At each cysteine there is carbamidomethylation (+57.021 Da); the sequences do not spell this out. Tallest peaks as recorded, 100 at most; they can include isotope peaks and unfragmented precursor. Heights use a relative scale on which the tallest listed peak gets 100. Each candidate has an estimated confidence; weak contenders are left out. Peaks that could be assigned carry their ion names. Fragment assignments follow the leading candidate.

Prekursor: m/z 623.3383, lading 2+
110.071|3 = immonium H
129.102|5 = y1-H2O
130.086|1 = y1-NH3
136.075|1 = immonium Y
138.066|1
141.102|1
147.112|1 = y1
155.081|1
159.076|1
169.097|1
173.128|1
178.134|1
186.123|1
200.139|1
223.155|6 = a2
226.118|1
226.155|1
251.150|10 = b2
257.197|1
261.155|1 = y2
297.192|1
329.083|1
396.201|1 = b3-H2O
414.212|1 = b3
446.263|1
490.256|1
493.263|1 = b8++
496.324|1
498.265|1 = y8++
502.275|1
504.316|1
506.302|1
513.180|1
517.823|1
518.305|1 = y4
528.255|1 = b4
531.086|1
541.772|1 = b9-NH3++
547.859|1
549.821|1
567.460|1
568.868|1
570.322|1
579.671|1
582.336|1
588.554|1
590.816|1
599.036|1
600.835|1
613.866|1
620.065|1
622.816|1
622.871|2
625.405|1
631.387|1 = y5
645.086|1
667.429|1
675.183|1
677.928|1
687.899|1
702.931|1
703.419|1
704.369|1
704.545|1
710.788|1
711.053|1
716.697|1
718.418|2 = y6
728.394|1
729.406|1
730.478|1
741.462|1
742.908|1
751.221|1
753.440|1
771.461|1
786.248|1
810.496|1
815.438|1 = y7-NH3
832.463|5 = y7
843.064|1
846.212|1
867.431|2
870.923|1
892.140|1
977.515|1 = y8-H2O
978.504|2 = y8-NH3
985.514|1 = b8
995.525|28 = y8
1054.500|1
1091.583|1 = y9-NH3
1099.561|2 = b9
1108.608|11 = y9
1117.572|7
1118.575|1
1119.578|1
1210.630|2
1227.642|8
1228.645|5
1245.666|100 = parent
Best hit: HLYNSLTRNK
Confidence: 0.99
PTMs: none | Formula: C54H88N18O16 | Mass error: -0.4 ppm | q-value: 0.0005 | Species: Homo sapiens | Measured neutral mass: 1244.662 Da

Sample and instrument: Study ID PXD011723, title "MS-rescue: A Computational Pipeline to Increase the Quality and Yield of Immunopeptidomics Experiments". Sampled organism(s): Homo sapiens. Recorded for this sample: strain: Jurkat; material: cells; health: T-cell acute lymphoblastic leukemia; treatment: lysis with Triton X-100; dose: 0.113% (w/v); detergent concentration: high relative to critical micelle concentration; extract: HLA class I immunoprecipitation (W6/32); fraction: pooled odd fractions. Digestion protocol: none (no protease). Spectra from Orbitrap Fusion Lumos.